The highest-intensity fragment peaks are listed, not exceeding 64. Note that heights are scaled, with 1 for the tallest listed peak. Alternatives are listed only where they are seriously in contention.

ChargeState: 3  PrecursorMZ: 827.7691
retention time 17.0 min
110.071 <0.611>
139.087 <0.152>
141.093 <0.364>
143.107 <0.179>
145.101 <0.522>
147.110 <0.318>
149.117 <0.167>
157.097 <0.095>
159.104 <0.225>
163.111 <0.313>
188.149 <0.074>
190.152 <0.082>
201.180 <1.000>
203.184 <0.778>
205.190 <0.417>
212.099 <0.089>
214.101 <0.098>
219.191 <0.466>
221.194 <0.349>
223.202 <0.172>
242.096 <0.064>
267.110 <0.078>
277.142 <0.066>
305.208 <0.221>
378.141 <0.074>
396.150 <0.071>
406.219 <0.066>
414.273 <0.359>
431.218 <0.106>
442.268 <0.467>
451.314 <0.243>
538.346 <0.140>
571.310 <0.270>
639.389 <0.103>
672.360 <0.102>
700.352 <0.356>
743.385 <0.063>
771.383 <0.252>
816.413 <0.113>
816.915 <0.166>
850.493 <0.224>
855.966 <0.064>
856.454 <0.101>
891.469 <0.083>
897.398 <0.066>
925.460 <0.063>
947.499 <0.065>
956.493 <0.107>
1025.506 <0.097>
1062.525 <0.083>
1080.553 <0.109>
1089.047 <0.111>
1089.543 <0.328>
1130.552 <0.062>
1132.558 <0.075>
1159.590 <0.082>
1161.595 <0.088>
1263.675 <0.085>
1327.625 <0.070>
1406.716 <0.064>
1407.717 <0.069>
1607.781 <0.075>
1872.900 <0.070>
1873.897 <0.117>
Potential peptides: {"(+304.21)-HEEAPGHRPTTNPNTSK(+304.21)": "confident"}
PTMs: an iTRAQ 8-plex tag on the N-terminus and an iTRAQ 8-plex tag on K17
Chemical formula: C91[13C]14H169N33[15N]2O34
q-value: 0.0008
Source protein: Cysteine and glycine-rich protein 1 (CSRP1, A0A8C2R4C2)
Organism: Capra hircus
Stretches of unproven order: P5-G6, P9-N12, P13-N14
Identified fragments:
451.31,y1+
538.35,y2+
639.39,y3+
850.49,y5+
1263.68,y9+
855.97,y13++
891.47,y14++
442.27,b1+
571.31,b2+
700.35,b3+
771.38,b4+
925.46,b6+
1062.53,b7+
816.41,b12++
947.50,y6-NH3+
414.27,a1+
672.36,a3+
110.07,Imm-H
305.21,intact tag
816.92,b12++ 13C

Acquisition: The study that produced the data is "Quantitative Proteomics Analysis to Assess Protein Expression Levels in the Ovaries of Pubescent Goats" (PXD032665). Taxonomy: Capra hircus. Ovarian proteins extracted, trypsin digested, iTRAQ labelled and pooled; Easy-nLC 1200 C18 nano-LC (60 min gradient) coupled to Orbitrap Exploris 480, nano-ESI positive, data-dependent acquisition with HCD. The sample: strain: Anhui white goat; material: ovary; itraq mix: prepubertal and pubertal ovaries. The digest was prepared with trypsin.